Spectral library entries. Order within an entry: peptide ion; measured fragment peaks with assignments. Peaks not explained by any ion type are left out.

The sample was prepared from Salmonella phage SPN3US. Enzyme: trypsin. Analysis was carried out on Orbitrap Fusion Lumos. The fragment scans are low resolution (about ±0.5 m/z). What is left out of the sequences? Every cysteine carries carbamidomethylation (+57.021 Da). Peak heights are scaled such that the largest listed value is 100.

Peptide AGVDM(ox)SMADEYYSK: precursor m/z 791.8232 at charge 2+
129.1 89 b2
136.1 75 immonium Y
147.1 60 y1
210.2 26 b3-H2O
216.2 39 y2-H2O
234.2 100 y2
343.1 49 b4
397.2 99 y3
398.2 29 y3 13C
560.3 70 y4
561.3 26 y4 13C
689.3 50 y5
782.8 73 precursor-H2O²⁺
804.3 40 y6
875.4 92 y7
1006.5 58 y8
1093.5 69 y9
Reliability: 0.98

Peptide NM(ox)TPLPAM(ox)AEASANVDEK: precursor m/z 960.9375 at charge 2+
147.1 8 y1
245.1 12 b2-NH3
262.1 100 b2
276.2 13 y2
346.1 15 b3-NH3
363.1 52 b3
364.0 9 b3 13C
391.3 16 y3
442.1 12 b4-H2O
460.2 10 b4
490.5 7 y4
555.3 12 b5-H2O
573.5 16 b5
675.0 44 y13²⁺
762.3 20 y7
779.8 9 y15²⁺
833.4 24 y8
1033.5 19 y10
1348.6 20 y13
1349.4 10 y13 13C
Reliability: 0.99

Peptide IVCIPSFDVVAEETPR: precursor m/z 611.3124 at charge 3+
120.1 14 immonium F
157.2 5 y1-H2O
175.2 7 y1
185.2 23 a2
213.2 14 b2
255.2 11 y2-NH3
272.2 15 y2
373.2 59 y3 or b3
484.3 5 y4-H2O
486.3 24 b4
502.3 30 y4
583.3 5 b5
631.3 51 y5
632.2 8 y5 13C
670.4 4 b6
673.8 6 y12²⁺
684.3 9 y6-H2O
702.4 100 y6
703.4 11 y6 13C
801.5 46 y7
802.5 6 y7 13C
900.4 7 y8
932.4 17 b8
933.4 4 b8 13C
1015.5 5 y9
1031.5 7 b9
Reliability: 0.99

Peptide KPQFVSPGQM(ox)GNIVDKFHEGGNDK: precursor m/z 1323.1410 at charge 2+
226.2 100 b2
336.3 59 b3-H2O
354.2 37 b3
490.3 81 y5
501.4 15 b4
572.4 21 a5
600.4 71 b5
601.3 76 y6-H2O
602.4 26 y6-H2O 13C
619.3 56 y6
659.4 18 a6
670.4 30 b6-NH3
687.5 40 b6
738.4 17 y7-H2O
756.3 68 y7
766.4 19 b7-H2O
903.4 55 y8
969.5 14 b9
1023.7 15 y19²⁺
1031.4 31 y9
1259.3 17 y23²⁺
Reliability: 0.99